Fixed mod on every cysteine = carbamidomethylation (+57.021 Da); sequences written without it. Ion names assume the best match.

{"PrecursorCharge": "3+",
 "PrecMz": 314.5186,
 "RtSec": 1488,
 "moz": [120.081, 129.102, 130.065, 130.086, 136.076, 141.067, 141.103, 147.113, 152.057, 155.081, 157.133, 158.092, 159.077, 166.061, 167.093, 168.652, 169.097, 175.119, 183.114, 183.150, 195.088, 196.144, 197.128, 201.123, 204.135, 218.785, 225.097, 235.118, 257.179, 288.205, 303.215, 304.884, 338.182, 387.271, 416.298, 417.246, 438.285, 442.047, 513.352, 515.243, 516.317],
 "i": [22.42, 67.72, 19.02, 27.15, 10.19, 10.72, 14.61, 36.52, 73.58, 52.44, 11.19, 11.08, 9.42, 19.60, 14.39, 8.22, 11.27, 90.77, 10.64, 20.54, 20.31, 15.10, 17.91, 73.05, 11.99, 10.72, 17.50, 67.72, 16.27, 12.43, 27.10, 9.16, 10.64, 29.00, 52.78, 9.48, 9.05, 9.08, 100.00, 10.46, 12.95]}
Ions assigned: y1-NH3 158.092, y1 175.119, y4++ 257.179, y2 303.215, y3 416.298, y4 513.352
Best match: EADLPLKR
Estimated confidence: very likely
Mods: none
Chemical formula: C41H72N12O13
Calculated monoisotopic mass: 940.5342 Da
Precursor mass error: -0.2 ppm
Bond coverage: 4 of 7
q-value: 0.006
Protein: Phenylalanine--tRNA ligase beta subunit (pheT, B4ETL1)
Precursor neutral mass: 940.534 Da
Order not shown by the fragments: E1-L4

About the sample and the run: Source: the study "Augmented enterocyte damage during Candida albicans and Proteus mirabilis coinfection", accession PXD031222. The study's record names Candida albicans and Proteus mirabilis HI4320. Protease used: trypsin. For these measurements the instrument was Q Exactive HF.